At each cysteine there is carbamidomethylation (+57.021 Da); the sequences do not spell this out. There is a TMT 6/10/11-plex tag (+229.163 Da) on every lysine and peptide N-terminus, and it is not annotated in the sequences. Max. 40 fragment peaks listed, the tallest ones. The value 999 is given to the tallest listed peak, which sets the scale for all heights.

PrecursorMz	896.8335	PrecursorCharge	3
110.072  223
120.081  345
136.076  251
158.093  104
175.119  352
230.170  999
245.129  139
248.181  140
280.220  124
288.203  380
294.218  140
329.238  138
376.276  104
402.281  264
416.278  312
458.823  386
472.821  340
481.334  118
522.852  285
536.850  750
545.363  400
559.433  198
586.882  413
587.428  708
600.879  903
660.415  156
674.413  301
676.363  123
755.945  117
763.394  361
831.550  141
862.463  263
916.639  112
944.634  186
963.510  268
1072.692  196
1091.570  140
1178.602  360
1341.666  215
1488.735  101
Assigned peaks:
- cleaved tag, 230.17
- b6^2, 600.88
- b5^2, 536.85
- b1, 587.43
- y2, 288.20
- y7, 763.39
- y11, 1178.60
- y1, 175.12
- imm(F), 120.08
- b4^2, 472.82
- b3^2, 416.28
- b7^2, 674.41
- y9, 963.51
- y8, 862.46
- imm(Y), 136.08
- y12, 1341.67
- a1, 559.43
- b5, 1072.69
- b4, 944.63
- b3, 831.55
- y10, 1091.57
- b1^2, 294.22
- internal PF, 245.13
- y6, 676.36
- b8^2, 755.95
- a4, 916.64
- y1-NH3, 158.09
- y13, 1488.74
Suggested sequence: KPFLQQFYSQTVSTASELR (99%)
Modifications: only the fixed ones | Molecular formula: C117[13C]8H196N28[15N]2O35 | Calculated mass: 2687.4688 Da | Cleavages seen: 14 of 18 | Protein's organism: Homo sapiens | Order not fixed by the main ion series: P2-F3, T14-E17

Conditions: The sample was obtained from Homo sapiens. Recorded for this sample: run type: fraction series; material: cells; fraction: 8. Cleavage enzyme: trypsin. Instrument used: Q Exactive HF. Fragmentation used: HCD.